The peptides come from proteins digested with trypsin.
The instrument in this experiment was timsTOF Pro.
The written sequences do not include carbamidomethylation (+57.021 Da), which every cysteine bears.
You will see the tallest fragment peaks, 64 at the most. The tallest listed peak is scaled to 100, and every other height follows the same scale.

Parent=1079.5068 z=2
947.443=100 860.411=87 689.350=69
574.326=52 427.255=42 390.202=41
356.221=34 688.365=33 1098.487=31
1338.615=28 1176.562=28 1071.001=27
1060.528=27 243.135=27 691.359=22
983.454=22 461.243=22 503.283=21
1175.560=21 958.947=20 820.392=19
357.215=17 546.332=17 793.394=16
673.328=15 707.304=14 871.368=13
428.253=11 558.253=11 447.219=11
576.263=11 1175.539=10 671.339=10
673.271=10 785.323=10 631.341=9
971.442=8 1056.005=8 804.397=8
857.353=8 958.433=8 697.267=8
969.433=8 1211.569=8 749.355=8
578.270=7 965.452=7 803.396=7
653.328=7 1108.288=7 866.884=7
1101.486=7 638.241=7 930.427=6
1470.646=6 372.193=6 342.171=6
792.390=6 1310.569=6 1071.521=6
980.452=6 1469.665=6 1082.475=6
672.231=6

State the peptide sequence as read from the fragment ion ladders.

Precursor record: m/z 1079.5068 | charge 2+ | neutral mass 2156.999 Da.

From a start of water plus a proton (19.018), the y ions read from the C-terminal end:
y? 390.202: +371.184 = an unresolved gap
y? 503.283: +113.081 = L/I
y? 631.341: +128.058 = Q
y? 688.365: +57.024 = G
y? 803.396: +115.031 = D
y? 860.411: +57.015 = G
y? 947.443: +87.032 = S
y? 1060.528: +113.085 = L/I
y? 1175.560: +115.032 = D
y? 1338.615: +163.055 = Y
y? 1469.665: +131.050 = M
What remains between the final y ion and the whole peptide (MH+)? 688.34 = an unresolved gap

Take a proton (1.007) as the start and read the b series from the N-terminus:
b2 243.135: +242.128 = a gap that may be E + L/I, or K + N (this step gives no order)
b3 356.221: +113.086 = L/I
b4 427.255: +71.034 = A
b5 574.326: +147.071 = F
b6 689.350: +115.024 = D
b7 820.392: +131.042 = M
b8 983.454: +163.062 = Y
b9 1098.487: +115.033 = D
b10 1211.569: +113.082 = L/I
b? 1470.646: +259.077 = an unresolved gap

Reading, N- to C-terminus: <gap 242.128>LAFDMYDLSGDGQL<gap 371.184> (unresolved stretches are given as masses). Each L may be isoleucine.

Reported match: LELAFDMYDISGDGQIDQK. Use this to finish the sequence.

242.128 Da is LE, whose residues add up to 242.127.
371.184 Da is DQK, whose residues add up to 371.180.
The whole peptide comes to 2156.994 Da, against 2156.999 measured.

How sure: very high, 99%
Peak labels:
b2	243.14
b3	356.22
y3-H2O	372.19
y3	390.20
b4	427.26
int. ELAF	461.24
y4	503.28
a5	546.33
b5	574.33
y5	631.34
b6-H2O	671.34
y6	688.37
b6	689.35
y7	803.40
b7	820.39
y8	860.41
y9-NH3	930.43
y9	947.44
y17++	958.43
b8-H2O	965.45
b8	983.45
y10	1060.53
parent-NH3++	1071.00
b9	1098.49
y11	1175.56
y11 iso1	1176.56
b10	1211.57
y12	1338.62
y13	1469.67
b13	1470.65